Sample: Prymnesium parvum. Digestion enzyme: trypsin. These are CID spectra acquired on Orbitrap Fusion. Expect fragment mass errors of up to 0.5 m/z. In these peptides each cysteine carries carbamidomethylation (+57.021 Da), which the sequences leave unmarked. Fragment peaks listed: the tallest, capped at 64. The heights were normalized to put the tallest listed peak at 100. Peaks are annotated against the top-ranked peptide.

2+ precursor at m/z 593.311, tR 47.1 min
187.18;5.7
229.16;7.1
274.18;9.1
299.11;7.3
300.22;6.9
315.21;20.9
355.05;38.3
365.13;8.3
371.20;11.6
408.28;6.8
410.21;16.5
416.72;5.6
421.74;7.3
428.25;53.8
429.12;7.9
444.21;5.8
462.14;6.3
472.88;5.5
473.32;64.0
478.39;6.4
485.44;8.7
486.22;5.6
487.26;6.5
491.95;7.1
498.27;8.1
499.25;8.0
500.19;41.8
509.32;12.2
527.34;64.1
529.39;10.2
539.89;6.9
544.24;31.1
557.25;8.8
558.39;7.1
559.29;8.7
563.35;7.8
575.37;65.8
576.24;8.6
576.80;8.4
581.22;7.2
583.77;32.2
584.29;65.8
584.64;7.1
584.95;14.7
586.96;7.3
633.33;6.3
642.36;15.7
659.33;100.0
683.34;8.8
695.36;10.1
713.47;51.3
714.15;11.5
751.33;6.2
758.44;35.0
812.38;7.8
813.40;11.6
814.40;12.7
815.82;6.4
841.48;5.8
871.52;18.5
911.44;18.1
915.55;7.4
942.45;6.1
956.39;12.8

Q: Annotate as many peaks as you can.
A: 659.33: y7, 584.29: precursor-H2O++, 527.34: b5, 473.32: y5, 428.25: b4, 713.47: b7, 500.19: y10++, 758.44: y8, 544.24: y6, 315.21: b3, 871.52: y9, 410.21: b4-H2O, 642.36: b6, 509.32: b5-H2O, 695.36: b7-H2O, 429.12: b4 isotope, 187.18: b2

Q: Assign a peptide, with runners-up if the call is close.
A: SVQLVDAPGSGR
Confidence in the match: confident, 99%

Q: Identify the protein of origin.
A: Signal recognition particle receptor subunit beta (AB1Y20_021037, A0AB34JKW9), residues 111 to 122.

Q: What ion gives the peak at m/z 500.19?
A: m/z 500.19 = y10++; the last 10 residues (QLVDAPGSGR), charge 2+.

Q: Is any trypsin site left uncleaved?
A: None present.

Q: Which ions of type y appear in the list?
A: y5, y6, y7, y8, y9 and y10.